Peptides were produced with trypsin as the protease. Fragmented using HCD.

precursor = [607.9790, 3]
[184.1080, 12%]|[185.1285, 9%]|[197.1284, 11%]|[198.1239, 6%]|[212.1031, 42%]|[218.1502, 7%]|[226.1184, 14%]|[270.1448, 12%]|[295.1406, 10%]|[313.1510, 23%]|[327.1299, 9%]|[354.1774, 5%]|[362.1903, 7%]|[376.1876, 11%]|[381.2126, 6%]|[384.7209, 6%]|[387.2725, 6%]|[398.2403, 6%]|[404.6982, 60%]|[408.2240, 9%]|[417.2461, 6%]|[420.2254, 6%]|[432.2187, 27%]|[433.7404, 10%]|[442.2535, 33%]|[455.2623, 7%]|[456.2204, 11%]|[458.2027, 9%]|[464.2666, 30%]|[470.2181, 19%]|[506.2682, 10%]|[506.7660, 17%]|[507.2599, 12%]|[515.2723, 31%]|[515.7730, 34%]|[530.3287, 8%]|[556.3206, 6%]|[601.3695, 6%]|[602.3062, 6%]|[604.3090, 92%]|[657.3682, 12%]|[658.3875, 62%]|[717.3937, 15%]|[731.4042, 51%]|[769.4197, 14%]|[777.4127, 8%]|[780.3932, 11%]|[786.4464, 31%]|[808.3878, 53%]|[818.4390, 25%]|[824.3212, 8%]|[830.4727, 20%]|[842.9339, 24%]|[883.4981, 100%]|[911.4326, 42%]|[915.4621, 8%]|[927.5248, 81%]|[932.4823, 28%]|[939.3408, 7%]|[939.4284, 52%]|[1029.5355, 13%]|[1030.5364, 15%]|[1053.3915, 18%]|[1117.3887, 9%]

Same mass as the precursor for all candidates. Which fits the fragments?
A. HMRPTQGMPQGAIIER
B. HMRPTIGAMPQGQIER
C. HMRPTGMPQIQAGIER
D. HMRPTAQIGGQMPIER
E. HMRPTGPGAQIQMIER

Choose A, HMRPTQGMPQGAIIER. b and y ions matched in the spectrum: 14 for A, 3 for B, 4 for C, 3 for D and 3 for E.

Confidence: confident, 99%
Ions assigned:
354.1774	int. PQGA
376.1876	b6(2+)
384.7209	y7-H2O(2+)
404.6982	b7(2+)
417.2461	y3
433.7404	y8-NH3(2+)
442.2535	y8(2+)
470.2181	b8(2+)
530.3287	y4
601.3695	y5
602.3062	precursor-NH3(3+)
658.3875	y6
769.4197	y7-NH3
777.4127	y14(2+)
780.3932	a7
786.4464	y7
808.3878	b7
842.9339	y15(2+)
883.4981	y8
911.4326	a8
939.4284	b8
Another precursor seems to contribute: STVPVGTADLVR (2+, m/z 607.84): y3 387.2725, y7 731.4042, y8 830.4727, y9 927.5248